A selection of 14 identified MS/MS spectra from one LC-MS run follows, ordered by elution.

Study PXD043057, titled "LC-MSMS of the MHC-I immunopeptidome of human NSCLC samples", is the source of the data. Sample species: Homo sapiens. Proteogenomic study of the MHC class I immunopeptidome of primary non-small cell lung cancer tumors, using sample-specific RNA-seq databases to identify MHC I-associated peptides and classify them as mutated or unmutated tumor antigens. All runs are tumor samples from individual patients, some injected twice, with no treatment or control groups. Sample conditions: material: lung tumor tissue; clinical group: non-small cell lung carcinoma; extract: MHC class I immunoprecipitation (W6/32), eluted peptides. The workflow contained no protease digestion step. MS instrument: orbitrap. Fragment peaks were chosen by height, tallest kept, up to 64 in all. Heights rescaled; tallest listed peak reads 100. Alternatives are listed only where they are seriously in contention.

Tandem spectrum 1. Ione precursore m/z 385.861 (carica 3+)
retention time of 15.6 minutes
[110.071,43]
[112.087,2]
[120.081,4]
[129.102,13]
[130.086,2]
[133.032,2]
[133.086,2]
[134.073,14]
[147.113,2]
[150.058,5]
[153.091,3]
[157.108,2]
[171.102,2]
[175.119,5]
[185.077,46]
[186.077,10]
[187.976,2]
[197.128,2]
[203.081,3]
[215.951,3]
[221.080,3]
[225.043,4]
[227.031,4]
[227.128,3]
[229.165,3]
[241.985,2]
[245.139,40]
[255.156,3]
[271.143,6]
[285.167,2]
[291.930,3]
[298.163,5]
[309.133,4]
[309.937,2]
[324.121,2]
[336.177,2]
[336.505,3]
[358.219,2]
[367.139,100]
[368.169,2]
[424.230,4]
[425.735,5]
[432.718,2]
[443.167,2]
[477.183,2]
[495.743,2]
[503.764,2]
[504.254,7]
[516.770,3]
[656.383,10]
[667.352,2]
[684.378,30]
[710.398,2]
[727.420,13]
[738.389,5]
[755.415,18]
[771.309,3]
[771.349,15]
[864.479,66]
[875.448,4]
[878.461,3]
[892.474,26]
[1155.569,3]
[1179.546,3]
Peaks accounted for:
immonium H	110.071
immonium R-NH3	112.087
y1+	150.058
b8++	503.764
a5+	656.383
b5-NH3+	667.352
b5+	684.378
a6+	727.420
b6-NH3+	738.389
b6+	755.415
a7+	864.479
b7-NH3+	875.448
b7+	892.474
precursor+	1155.569
Assignment: RLREEAHNM (prob. 99%)
Modified residues: none; Theoretical neutral mass: 1154.5615 Da

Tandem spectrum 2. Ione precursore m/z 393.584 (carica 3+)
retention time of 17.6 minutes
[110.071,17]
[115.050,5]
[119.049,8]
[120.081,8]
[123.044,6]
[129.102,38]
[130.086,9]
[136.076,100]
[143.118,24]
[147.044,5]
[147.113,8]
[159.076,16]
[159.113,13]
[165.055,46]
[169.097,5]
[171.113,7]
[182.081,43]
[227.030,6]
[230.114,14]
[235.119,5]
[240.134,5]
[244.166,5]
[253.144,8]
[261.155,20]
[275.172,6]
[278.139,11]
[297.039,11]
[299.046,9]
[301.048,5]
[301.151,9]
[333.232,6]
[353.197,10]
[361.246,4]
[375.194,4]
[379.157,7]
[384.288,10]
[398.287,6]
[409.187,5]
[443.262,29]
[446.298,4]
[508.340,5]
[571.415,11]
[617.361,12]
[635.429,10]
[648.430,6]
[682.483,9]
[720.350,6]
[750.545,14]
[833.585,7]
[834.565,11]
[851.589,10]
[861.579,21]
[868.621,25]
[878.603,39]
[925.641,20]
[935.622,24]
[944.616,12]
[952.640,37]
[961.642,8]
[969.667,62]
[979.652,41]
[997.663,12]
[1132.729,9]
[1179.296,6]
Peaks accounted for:
immonium Y	136.076
y1+	182.081
y6+++	261.155
b5-NH3++	333.232
b3+	398.287
b5+	682.483
b7-H2O+	878.603
a8+	969.667
b8-H2O+	979.652
b8+	997.663
Assignment: KLRRKITTY (prob. 90%)
Modified residues: none; Theoretical neutral mass: 1177.7295 Da

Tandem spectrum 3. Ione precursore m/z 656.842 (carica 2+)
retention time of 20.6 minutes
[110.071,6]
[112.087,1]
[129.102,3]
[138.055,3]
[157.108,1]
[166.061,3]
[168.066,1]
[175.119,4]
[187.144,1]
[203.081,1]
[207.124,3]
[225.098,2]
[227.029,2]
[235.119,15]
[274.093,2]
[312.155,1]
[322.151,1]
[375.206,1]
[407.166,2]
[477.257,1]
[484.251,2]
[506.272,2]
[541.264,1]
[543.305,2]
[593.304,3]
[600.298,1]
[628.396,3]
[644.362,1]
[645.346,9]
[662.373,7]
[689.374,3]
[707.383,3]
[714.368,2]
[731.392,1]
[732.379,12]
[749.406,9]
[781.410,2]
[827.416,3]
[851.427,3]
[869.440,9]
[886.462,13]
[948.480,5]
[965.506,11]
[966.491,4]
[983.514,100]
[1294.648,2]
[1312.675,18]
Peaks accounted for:
immonium H	110.071
immonium R-NH3	112.087
y1-H2O+	157.108
y1+	175.119
a2+	187.144
internal PH-CO	207.124
internal HS	225.098
internal PH	235.119
b3-H2O+	312.155
internal PHS	322.151
y6++	375.206
y9-NH3++	541.264
y10++	600.298
y5-H2O+	644.362
y5-NH3+	645.346
y5+	662.373
y6-H2O+	731.392
y6-NH3+	732.379
y6+	749.406
y7-NH3+	869.440
y7+	886.462
y8-H2O+	965.506
y8-NH3+	966.491
y8+	983.514
precursor+	1312.675
Assignment: ITDPHSPSRFR (prob. 99%)
Modified residues: none; Theoretical neutral mass: 1311.6684 Da

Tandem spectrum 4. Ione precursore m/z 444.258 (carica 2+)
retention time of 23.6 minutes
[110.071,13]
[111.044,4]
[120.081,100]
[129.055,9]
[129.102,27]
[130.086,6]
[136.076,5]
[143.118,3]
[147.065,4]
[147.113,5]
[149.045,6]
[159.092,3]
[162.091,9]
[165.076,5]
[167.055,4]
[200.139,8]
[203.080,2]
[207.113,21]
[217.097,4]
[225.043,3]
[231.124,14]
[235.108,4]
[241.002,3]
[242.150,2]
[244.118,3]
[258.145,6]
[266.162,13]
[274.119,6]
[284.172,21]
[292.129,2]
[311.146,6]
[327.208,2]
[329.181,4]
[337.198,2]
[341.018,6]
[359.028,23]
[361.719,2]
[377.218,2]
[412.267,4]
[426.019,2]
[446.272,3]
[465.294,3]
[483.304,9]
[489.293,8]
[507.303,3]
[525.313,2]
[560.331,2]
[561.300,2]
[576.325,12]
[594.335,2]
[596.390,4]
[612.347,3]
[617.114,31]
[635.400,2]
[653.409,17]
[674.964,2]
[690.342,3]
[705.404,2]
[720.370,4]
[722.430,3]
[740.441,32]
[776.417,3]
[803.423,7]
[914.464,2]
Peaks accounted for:
immonium H	110.071
immonium F	120.081
y1-H2O+	129.102
y1-NH3+	130.086
y1+	147.113
internal AK	200.139
a2+	207.113
b2-H2O+	217.097
b2+	235.108
internal GLA	242.150
internal SGL	258.145
y2-H2O+	266.162
b3-H2O+	274.119
y2+	284.172
b3+	292.129
y6++	327.208
internal SGLA	329.181
internal AKH	337.198
y7-H2O++	361.719
y3+	412.267
y4-H2O+	465.294
y4+	483.304
y5+	596.390
y6+	653.409
y7-H2O+	722.430
y7+	740.441
Assignment: FSGLAKHK (prob. 99%)
Modified residues: none; Theoretical neutral mass: 886.5025 Da

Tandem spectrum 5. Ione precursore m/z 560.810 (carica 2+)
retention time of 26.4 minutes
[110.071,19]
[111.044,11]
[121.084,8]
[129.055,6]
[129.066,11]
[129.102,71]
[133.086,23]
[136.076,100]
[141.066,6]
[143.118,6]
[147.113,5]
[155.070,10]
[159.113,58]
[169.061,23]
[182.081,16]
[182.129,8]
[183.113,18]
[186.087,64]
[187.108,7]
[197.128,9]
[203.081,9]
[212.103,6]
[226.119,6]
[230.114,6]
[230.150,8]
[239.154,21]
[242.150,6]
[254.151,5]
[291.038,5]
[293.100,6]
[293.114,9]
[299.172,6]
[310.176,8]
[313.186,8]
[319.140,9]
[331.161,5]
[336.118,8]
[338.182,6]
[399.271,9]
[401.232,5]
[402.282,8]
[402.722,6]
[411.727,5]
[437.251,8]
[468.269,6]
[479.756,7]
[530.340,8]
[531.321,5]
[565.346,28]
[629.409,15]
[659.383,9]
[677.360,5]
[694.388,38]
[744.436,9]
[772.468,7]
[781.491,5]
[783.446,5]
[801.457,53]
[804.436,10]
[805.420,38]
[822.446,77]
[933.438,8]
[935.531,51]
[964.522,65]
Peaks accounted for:
immonium Y	136.076
b2-NH3+	169.061
y1+	182.081
b2+	186.087
internal QI	242.150
b3+	299.172
y2+	338.182
y6-H2O++	402.722
y6++	411.727
y3+	437.251
y7++	468.269
y4+	565.346
y5-NH3+	677.360
y5+	694.388
y6-H2O+	804.436
y6-NH3+	805.420
y6+	822.446
y7+	935.531
Assignment: GQIQEKVRY (prob. 99%)
Modified residues: none; Theoretical neutral mass: 1119.6037 Da

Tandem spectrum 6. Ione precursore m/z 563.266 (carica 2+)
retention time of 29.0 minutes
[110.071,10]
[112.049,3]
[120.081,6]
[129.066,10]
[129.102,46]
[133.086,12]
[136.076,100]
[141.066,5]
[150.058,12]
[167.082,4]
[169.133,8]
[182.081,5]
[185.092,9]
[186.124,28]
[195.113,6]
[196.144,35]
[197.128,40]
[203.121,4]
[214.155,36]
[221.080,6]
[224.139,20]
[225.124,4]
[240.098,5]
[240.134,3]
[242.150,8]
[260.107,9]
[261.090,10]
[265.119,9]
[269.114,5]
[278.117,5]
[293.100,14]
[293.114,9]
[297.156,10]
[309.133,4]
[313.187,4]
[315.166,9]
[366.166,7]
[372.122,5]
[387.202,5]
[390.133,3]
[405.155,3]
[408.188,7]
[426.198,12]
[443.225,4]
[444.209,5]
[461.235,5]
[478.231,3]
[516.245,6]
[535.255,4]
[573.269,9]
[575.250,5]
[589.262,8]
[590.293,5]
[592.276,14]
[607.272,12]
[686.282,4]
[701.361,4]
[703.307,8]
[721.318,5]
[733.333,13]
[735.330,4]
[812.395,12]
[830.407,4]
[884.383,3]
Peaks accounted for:
immonium Y	136.076
y1+	150.058
a2+	214.155
b2-H2O+	224.139
b2-NH3+	225.124
b2+	242.150
y2-H2O+	260.107
y2-NH3+	261.090
y2+	278.117
internal EGK-H2O	297.156
internal EGK	315.166
b3-H2O+	387.202
y3-NH3+	390.133
internal GKEQ	443.225
internal EGKE	444.209
internal YEGK	478.231
b4-H2O+	516.245
y4+	535.255
b5-H2O+	573.269
y5-NH3+	575.250
y5+	592.276
b6-H2O+	701.361
y6-H2O+	703.307
y6+	721.318
b7-H2O+	830.407
y7+	884.383
Assignment: QLYEGKEQM (prob. 99%)
Modified residues: none; Theoretical neutral mass: 1124.5172 Da

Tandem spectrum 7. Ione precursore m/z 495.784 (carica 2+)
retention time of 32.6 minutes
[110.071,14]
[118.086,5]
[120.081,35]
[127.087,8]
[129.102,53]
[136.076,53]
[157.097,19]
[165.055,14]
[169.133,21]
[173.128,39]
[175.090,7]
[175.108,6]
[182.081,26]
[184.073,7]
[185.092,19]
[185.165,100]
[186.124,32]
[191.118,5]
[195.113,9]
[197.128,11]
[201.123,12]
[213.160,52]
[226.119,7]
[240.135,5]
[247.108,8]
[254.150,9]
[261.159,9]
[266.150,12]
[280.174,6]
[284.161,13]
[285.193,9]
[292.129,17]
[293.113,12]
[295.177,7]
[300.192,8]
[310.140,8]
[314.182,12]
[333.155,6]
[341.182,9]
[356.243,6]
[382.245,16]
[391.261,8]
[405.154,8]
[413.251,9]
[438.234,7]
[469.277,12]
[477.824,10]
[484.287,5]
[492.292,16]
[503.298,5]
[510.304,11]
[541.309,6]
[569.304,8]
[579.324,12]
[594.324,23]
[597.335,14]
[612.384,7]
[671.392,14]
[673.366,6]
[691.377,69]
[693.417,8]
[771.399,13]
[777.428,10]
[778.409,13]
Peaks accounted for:
immonium Y	136.076
y1+	182.081
a2+	185.165
b2+	213.160
internal PVG	254.150
internal SPV-H2O	266.150
internal SPV	284.161
internal VGK	285.193
y2-H2O+	292.129
y2-NH3+	293.113
b3+	300.192
y2+	310.140
internal GKQ	314.182
internal SPVG	341.182
internal PVGK	382.245
internal VGKQ	413.251
y3+	438.234
internal PVGKQ	510.304
y5+	594.324
y6+	691.377
y7+	778.409
Assignment: VLSPVGKQY (prob. 99%)
Modified residues: none; Theoretical neutral mass: 989.5546 Da

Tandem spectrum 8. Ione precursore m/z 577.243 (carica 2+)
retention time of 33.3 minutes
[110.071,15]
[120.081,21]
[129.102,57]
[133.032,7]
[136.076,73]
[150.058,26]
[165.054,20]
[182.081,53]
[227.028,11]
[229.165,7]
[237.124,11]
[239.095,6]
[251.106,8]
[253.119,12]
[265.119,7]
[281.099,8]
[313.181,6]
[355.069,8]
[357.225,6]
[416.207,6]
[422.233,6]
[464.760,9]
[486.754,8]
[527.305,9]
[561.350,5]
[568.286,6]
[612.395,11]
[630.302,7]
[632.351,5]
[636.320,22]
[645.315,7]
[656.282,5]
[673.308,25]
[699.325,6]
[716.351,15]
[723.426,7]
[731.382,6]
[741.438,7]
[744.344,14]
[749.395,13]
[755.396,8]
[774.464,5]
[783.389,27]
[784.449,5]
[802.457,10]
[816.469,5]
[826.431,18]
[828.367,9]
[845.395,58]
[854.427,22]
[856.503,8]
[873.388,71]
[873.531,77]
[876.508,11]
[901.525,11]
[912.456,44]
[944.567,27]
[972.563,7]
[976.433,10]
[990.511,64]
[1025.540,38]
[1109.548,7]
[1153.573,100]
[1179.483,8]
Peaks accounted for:
y1+	150.058
y2+	281.099
b3+	416.207
a5+	645.315
b5-NH3+	656.282
b5+	673.308
a6+	716.351
b6+	744.344
a7+	845.395
b7+	873.388
Assignment: RQMQEAEMM (prob. 90%)
Modified residues: none; Theoretical neutral mass: 1152.4726 Da
Probable second peptide in the scan: KLYRPGSVAY [z=2] - y1+ 182.081, y2+ 253.119, b4+ 561.350, y7+ 749.395, b7+ 802.457, b8+ 901.525, y8+ 912.456, b9+ 972.563, y9+ 1025.540

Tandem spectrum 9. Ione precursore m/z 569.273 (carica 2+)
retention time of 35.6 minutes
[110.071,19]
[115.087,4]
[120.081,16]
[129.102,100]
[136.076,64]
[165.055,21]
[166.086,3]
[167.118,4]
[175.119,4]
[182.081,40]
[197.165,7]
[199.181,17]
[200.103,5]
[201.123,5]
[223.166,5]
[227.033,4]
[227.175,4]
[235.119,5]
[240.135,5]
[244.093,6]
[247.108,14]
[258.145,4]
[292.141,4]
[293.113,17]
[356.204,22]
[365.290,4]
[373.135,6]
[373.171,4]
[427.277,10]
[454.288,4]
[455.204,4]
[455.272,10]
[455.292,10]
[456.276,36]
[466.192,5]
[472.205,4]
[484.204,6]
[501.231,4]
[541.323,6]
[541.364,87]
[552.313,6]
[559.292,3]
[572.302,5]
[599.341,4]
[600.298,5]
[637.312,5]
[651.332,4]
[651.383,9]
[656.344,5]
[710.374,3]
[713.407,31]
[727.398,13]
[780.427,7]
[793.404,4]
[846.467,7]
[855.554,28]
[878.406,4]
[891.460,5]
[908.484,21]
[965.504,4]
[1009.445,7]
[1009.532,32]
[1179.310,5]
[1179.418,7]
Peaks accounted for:
immonium H	110.071
immonium Y	136.076
y1+	182.081
internal GPH	292.141
b3-NH3+	356.204
internal GPHY	455.204
b5+	559.292
b6+	656.344
b7+	793.404
y7+	878.406
y8+	1009.445
Assignment: KMLEGPHYY (prob. 99%)
Modified residues: none; Theoretical neutral mass: 1136.5325 Da
Probable second peptide in the scan: KTQEVTLRY [z=2] - y4+ 552.313, y5+ 651.383, y6+ 780.427, y7+ 908.484, y8+ 1009.532

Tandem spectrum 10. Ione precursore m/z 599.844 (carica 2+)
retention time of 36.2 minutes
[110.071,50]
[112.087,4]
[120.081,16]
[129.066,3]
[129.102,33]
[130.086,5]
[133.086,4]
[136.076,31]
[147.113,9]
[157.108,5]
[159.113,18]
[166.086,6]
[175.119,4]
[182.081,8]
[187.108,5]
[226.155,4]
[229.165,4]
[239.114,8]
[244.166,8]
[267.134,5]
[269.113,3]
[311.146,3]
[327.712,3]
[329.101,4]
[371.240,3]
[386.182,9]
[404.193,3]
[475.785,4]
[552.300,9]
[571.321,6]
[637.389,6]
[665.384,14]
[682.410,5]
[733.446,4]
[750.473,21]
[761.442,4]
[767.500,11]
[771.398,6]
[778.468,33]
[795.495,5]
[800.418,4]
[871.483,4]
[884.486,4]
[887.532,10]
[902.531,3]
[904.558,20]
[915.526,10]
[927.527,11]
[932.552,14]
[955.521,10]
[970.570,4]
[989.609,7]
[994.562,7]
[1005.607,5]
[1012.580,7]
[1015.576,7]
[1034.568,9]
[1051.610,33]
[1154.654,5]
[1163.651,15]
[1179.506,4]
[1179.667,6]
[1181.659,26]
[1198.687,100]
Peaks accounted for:
immonium H	110.071
immonium R-NH3	112.087
immonium F	120.081
y1+	166.086
y2+	267.134
y3-H2O+	386.182
y3+	404.193
b4-NH3+	552.300
b5-NH3+	665.384
b5+	682.410
a6+	767.500
b6-NH3+	778.468
b6+	795.495
a7+	904.558
b7-NH3+	915.526
b7+	932.552
precursor+	1198.687
Assignment: RQRQLIHTF (prob. 99%)
Modified residues: none; Theoretical neutral mass: 1197.6731 Da

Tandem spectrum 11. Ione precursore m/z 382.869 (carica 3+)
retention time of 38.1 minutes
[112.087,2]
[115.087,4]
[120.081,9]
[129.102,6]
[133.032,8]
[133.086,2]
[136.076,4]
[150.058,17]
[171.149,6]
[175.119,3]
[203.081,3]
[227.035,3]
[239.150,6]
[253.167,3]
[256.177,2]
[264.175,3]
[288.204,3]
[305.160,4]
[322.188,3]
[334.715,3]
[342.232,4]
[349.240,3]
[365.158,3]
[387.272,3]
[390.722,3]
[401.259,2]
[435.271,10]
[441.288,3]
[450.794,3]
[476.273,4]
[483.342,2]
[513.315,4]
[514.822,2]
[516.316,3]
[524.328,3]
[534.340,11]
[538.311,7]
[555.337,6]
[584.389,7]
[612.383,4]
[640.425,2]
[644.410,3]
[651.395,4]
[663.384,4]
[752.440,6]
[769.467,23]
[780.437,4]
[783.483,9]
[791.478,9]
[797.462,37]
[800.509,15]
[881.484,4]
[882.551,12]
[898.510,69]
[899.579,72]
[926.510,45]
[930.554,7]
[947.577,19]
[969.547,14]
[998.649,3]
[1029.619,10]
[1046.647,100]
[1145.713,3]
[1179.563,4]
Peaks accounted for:
immonium R-NH3	112.087
y1+	150.058
b2-NH3+	253.167
b5++	334.715
b6-NH3++	390.722
b4-NH3+	538.311
b4+	555.337
b5-NH3+	651.395
a6+	769.467
b6-NH3+	780.437
b6+	797.462
a7+	898.510
b7+	926.510
Assignment: RIRELEEAM (prob. 99%)
Modified residues: none; Theoretical neutral mass: 1145.5863 Da
Probable second peptide in the scan: VVRKEVIRF [z=3] - y2+ 322.188, y3+ 435.271, b4+ 483.342, y4+ 534.340, b5+ 612.383, y5+ 663.384, y6+ 791.478, y7+ 947.577, y8+ 1046.647

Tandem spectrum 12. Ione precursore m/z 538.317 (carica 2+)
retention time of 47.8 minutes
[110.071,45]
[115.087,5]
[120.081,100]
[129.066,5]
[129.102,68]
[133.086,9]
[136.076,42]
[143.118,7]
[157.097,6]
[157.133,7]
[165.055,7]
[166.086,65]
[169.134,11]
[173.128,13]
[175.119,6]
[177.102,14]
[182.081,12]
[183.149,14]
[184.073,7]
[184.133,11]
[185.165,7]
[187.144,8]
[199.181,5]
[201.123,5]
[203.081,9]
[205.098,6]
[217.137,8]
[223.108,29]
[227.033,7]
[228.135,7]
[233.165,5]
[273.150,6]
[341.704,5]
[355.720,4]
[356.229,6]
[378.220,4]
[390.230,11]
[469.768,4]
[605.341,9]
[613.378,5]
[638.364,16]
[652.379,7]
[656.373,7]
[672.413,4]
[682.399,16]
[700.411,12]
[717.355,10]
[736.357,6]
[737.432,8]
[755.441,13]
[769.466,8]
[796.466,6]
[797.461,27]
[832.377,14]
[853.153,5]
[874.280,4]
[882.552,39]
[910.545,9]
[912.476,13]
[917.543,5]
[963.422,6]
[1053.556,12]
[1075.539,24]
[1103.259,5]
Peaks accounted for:
immonium F	120.081
y1+	166.086
b6-H2O++	341.704
b7-H2O++	390.230
b5+	613.378
a6+	672.413
b6-H2O+	682.399
b6+	700.411
a7+	769.466
b7+	797.461
a8+	882.552
b8+	910.545
Assignment: KQRISSPLF (prob. 99%)
Modified residues: none; Theoretical neutral mass: 1074.6186 Da

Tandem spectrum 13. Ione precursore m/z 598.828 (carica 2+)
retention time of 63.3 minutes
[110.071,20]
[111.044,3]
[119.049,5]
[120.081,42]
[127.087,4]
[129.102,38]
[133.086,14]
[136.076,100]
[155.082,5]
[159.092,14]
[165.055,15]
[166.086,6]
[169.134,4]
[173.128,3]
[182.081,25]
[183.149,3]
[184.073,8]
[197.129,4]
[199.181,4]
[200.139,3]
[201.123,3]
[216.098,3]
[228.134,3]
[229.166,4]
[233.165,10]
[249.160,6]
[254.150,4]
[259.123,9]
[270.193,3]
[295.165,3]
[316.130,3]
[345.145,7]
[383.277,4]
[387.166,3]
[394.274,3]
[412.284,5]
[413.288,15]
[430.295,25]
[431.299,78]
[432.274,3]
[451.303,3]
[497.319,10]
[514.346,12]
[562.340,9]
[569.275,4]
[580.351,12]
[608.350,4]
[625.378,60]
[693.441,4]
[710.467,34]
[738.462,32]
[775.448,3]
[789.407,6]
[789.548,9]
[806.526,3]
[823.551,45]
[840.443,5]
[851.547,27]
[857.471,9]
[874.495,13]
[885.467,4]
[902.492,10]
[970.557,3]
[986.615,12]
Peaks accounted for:
immonium Y	136.076
immonium W	159.092
y1+	182.081
y2+	295.165
b6+	789.407
a7+	874.495
b7-NH3+	885.467
b7+	902.492
Assignment: KMKWTNLLY (prob. 90%)
Modified residues: none; Theoretical neutral mass: 1195.6424 Da
Probable second peptide in the scan: RILNQILYY [z=2] - b2+ 270.193, y2+ 345.145, b3+ 383.277, b4+ 497.319, b5+ 625.378, b6+ 738.462, b7+ 851.547

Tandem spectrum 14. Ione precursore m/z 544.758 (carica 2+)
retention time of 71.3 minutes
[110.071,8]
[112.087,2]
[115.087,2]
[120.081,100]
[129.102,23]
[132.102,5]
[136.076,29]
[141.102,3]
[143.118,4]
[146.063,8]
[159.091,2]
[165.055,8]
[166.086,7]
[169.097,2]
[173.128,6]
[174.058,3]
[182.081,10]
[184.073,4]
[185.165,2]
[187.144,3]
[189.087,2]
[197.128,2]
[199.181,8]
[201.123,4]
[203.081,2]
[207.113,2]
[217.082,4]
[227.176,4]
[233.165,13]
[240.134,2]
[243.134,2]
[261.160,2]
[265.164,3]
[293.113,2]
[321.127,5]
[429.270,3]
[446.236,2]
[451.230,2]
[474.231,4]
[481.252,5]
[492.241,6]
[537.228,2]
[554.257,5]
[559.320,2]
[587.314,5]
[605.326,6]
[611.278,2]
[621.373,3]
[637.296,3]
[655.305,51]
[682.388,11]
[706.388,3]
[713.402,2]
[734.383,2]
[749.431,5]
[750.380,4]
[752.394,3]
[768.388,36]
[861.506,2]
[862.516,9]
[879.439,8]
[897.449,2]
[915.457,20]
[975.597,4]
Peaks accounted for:
immonium R-NH3	112.087
immonium F	120.081
immonium Y	136.076
a1+	146.063
b1+	174.058
y1+	182.081
internal SE-CO	189.087
internal SE	217.082
internal FL-CO	233.165
internal FL	261.160
y2-H2O+	293.113
b2+	321.127
internal TRSE	474.231
y4-NH3+	537.228
y4+	554.257
y5-H2O+	637.296
y5+	655.305
y6-H2O+	750.380
y6+	768.388
y7-H2O+	897.449
y7+	915.457
Assignment: [Acetyl]-MFLTRSEY (prob. 99%)
Modified residues: acetylation on the N-terminus; Theoretical neutral mass: 1087.5008 Da